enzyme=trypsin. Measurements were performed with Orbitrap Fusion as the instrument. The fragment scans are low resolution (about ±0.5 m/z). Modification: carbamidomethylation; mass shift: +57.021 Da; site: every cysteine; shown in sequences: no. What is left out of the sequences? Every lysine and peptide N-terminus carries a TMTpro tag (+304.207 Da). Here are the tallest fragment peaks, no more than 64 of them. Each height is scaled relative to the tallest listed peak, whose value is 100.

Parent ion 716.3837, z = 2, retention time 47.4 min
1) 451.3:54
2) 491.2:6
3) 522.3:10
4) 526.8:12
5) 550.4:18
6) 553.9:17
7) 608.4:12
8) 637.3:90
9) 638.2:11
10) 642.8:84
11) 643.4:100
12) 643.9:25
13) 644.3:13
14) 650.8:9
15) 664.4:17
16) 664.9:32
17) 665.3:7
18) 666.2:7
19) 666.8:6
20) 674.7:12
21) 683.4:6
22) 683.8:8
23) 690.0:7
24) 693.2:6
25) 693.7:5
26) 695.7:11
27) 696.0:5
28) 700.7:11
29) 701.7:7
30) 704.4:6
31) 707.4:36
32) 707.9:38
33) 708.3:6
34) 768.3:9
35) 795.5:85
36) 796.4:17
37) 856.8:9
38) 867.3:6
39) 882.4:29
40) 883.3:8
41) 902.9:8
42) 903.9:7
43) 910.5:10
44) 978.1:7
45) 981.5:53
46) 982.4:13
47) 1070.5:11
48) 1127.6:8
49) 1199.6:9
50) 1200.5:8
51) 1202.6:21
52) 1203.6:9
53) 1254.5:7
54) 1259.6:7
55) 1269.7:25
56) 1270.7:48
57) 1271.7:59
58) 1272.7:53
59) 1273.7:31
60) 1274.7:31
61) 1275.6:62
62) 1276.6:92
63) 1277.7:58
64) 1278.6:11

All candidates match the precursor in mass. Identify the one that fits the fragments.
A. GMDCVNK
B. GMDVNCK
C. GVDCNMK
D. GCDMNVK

D, sequence GCDMNVK. Number of matched b and y ions: 7 for A, 5 for B, 5 for C and 11 for D.

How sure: very strong
Fragment assignments:
mz,ion
451.3,y1+
550.4,y2+
664.4,y3+
795.5,y4+
910.5,y5+
1070.5,y6+
522.3,b2+
637.3,b3+
768.3,b4+
882.4,b5+
981.5,b6+
526.8,y6-H2O++
707.4,parent-H2O++
638.2,b3+ isotope
796.4,y4+ isotope
883.3,b5+ isotope
982.4,b6+ isotope